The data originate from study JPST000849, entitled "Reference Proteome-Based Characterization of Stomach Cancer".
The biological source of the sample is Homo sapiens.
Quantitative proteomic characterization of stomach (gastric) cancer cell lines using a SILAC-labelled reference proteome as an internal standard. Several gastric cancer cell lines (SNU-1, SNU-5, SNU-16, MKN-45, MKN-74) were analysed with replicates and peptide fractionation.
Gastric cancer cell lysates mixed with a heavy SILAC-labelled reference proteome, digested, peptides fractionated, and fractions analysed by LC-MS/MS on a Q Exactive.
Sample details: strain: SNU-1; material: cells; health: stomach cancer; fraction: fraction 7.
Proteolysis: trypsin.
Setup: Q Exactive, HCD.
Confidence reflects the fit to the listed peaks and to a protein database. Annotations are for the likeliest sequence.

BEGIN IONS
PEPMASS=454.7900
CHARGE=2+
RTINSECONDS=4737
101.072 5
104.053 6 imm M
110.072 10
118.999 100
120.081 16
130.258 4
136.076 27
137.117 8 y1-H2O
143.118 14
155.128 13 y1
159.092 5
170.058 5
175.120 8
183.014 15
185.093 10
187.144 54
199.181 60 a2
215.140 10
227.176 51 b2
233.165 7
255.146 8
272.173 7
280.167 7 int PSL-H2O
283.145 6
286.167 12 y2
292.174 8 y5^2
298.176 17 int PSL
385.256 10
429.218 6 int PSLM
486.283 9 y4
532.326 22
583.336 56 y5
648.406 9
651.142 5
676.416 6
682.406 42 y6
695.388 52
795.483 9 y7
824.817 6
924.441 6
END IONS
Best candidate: LLVPSLMK(+8.01)
Probability correct: 99%
Close rivals: none
PTMs: a heavy SILAC label on K8
Calculated mass: 907.5656 Da
Error: -0.2 ppm
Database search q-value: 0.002
Protein: Ubiquitin conjugation factor E4 B (UBE4B, O95155)
Protein positions: 965-972
Protein's organism: Homo sapiens
Order taken from the database: S5-L6